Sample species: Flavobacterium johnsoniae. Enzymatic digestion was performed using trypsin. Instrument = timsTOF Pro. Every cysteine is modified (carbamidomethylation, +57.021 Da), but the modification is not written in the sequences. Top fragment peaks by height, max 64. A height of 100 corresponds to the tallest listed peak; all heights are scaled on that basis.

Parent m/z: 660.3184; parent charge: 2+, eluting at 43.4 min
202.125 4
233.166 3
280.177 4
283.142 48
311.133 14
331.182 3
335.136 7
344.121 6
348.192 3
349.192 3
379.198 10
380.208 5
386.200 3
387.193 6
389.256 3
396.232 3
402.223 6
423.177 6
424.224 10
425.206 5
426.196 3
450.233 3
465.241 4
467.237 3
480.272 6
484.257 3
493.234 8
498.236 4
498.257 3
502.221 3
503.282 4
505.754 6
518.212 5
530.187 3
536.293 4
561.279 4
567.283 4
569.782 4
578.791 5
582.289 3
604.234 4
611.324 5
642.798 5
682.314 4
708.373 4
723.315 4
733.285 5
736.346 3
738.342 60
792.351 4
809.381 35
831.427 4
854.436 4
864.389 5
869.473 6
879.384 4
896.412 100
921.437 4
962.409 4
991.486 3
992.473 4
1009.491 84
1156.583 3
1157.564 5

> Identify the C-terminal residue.
The residue is lysine (K).

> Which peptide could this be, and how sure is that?
  YFLSAGNYQEK | 99%

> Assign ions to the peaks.
283.14 a2, 311.13 b2, 335.14 internal-GNY, 348.19 internal-FLS, 386.20 y3-H2O, 387.19 y3-NH3, 396.23 a3, 424.22 b3, 567.28 y4, 569.78 y10-H2O²⁺, 578.79 y10²⁺, 582.29 b5, 738.34 y6, 792.35 y7-NH3, 809.38 y7, 879.38 y8-NH3, 896.41 y8, 991.49 y9-H2O, 992.47 y9-NH3, 1009.49 y9, 1156.58 y10